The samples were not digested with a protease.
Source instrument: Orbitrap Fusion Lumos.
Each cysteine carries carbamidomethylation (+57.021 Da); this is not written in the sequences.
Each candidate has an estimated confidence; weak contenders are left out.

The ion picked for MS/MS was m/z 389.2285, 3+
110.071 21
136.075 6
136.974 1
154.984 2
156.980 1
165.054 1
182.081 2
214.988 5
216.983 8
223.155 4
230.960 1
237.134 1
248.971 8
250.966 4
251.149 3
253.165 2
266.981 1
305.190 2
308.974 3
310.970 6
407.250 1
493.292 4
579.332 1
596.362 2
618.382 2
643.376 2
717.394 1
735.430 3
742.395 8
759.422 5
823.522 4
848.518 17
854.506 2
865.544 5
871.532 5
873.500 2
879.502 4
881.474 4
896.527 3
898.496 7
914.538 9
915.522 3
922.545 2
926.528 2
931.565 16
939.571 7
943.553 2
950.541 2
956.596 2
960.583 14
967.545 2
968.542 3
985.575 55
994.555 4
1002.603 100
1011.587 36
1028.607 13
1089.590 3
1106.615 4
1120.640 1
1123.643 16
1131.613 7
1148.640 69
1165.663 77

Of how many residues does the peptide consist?
The peptide has 9 residues.

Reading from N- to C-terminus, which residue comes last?
Y = tyrosine.

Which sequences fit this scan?
HLRPRPRAY, probability 99%

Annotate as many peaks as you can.
- imm H, 110.071
- imm Y, 136.075
- y1, 182.081
- a2, 223.155
- b2, 251.149
- b3, 407.250
- b5-NH3, 643.376
- y6-NH3, 742.395
- y6, 759.422
- b7-NH3, 896.527
- y7-NH3, 898.496
- y7, 915.522
- y8-NH3, 1011.587
- y8, 1028.607
- prec, 1165.663

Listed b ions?
b2 and b3.

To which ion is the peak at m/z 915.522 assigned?
m/z 915.522 is labelled y7, which refers to the last 7 residues (RPRPRAY), charge 1+.